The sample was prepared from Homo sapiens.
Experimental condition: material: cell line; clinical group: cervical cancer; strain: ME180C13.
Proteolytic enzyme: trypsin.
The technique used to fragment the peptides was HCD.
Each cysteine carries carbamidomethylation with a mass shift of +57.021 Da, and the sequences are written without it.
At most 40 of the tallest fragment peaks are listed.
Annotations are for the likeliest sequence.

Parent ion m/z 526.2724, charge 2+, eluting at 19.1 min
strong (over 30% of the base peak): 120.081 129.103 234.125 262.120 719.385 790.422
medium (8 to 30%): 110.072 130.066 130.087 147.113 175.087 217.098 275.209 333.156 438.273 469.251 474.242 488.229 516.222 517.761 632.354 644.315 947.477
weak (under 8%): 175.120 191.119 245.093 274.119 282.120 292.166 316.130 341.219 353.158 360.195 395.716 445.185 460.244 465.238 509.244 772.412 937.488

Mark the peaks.
y1+ +K = 147.113, y2+ +K = 275.209, y3+ +Y = 438.273, y5+ +GH = 632.354, y6+ +S = 719.385, y6++ = 360.195, y7+ +A = 790.422, y7++ = 395.716, y8+ +F = 937.488, y8++ = 469.251, b2+ +NF = 262.120, b3+ +A = 333.156, y1-H2O+ = 129.103, y1-NH3+ = 130.087, y7-H2O+ = 772.412, y8-H2O++ = 460.244, b2-NH3+ = 245.093, b3-NH3+ = 316.130, a2+ = 234.125, p-NH3++ = 517.761, int SGH = 282.120, int YK = 292.166, int ASGH = 353.158, int SGHY = 445.185, imm. H = 110.072, imm. F = 120.081

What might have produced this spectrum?
NFASGHYKK
Match probability: 99%

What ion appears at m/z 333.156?
m/z 333.156 = b3+; the first 3 residues (NFA), charge 1+.